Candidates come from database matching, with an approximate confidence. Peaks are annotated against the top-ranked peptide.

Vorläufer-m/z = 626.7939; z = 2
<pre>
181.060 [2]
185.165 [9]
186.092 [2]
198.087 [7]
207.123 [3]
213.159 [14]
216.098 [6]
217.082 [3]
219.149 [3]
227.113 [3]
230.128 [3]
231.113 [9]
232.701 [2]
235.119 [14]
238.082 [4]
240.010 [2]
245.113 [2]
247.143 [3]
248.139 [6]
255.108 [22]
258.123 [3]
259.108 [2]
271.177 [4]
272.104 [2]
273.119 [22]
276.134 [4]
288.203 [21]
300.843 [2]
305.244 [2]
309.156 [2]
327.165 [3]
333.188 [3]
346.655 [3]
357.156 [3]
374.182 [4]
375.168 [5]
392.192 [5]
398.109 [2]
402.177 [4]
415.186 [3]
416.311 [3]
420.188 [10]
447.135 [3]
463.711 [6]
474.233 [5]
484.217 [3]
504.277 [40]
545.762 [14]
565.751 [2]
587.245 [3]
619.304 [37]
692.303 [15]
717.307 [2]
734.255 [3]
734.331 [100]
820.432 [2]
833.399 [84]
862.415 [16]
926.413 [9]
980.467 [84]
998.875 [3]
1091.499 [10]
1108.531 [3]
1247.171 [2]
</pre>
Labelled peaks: {"198.087": "int. SQ-H2O", "216.098": "int. SQ", "217.082": "int. SE", "219.149": "int. FV-CO", "247.143": "int. FV", "248.139": "int. QF-CO", "255.108": "b3-H2O", "271.177": "y2-NH3", "273.119": "b3", "276.134": "int. QF", "288.203": "y2", "392.192": "a4", "402.177": "b4-H2O", "420.188": "b4", "447.135": "int. DDSE", "504.277": "y4", "545.762": "y9-H2O²⁺", "619.304": "y5", "717.307": "y6-NH3", "734.331": "y6", "833.399": "y7", "980.467": "y8", "1091.499": "y9-NH3", "1108.531": "y9"}
Candidate sequences:
1. GSQFVDDSELR - 99%
Modifications: none | Elemental formula: C52H81N15O21 | Theoretical neutral mass: 1251.5731 Da | Error: +0.1 ppm | Backbone bonds with an ion: 7 of 10 | From protein: Deoxyhypusine synthase-like protein (CT0011, Q8KGF7) | Protein's organism: Chlorobaculum tepidum | Observed mass: 1251.573 Da | Residues whose order the peaks leave open: G1-S2, S8-E9, L10-R11

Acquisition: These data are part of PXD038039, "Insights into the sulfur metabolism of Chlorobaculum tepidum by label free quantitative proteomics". The sample material stems from Chlorobaculum tepidum TLS. Recorded for this sample: material: whole cell lysate; time: 20 hours post incubation. Peptides were generated by digestion with trypsin. For these spectra the fragmentation method was HCD.